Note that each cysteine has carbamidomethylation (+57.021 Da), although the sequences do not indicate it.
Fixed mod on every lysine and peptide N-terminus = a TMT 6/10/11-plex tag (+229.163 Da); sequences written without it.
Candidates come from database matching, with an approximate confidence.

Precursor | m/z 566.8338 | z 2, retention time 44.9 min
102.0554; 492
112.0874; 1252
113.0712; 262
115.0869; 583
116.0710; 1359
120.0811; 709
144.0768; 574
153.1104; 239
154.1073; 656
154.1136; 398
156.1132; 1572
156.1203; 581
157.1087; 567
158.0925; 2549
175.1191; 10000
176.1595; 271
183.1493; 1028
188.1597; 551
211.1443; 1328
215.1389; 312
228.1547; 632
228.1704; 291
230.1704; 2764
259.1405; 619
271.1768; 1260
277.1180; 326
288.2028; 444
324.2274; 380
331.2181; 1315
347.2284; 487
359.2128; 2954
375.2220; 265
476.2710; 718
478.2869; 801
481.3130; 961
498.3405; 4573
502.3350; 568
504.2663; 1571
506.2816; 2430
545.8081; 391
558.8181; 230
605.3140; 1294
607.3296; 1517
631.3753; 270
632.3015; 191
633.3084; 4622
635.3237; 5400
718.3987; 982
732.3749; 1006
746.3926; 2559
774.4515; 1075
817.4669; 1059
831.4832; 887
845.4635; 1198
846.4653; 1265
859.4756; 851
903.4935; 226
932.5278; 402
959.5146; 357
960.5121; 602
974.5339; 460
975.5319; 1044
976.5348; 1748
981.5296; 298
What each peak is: 175.1191 y1 | 288.2028 y2 | 498.3405 y4 | 774.4515 y6 | 359.2128 b1 | 506.2816 b2 | 635.3237 b3 | 732.3749 b4 | 845.4635 b5 | 157.1087 y1-H2O | 158.0925 y1-NH3 | 271.1768 y2-NH3 | 481.3130 y4-NH3 | 331.2181 a1 | 478.2869 a2 | 607.3296 a3 | 817.4669 a5 | 183.1493 int. PL-CO | 211.1443 int. PL | 277.1180 int. FE | 324.2274 int. PLL | 102.0554 immonium E | 112.0874 immonium R-NH3 | 120.0811 immonium F | 230.1704 whole tag | 846.4653 b5 iso1
Match: EFEPLLR [0.99]
PTMs: only the fixed ones; Molecular formula: C50[13C]4H86N11[15N]O14; Backbone bonds with an ion: 6 of 6; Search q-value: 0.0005; Precursor neutral mass: 1131.653 Da; Order not shown by the fragments: none

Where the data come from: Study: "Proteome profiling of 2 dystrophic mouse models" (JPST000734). Sample species: Mus musculus. Sample conditions: strain: C57BL/6 background; material: tibialis anterior muscle; health: mixed: healthy and Duchenne muscular dystrophy models; time: 80 weeks of age; multiplexed genotypes: wild type, mdx, mdx52 (3 mice each); fraction: IEF fraction 48. The digest was prepared with trypsin. Recorded with HCD fragmentation (instrument: Q Exactive).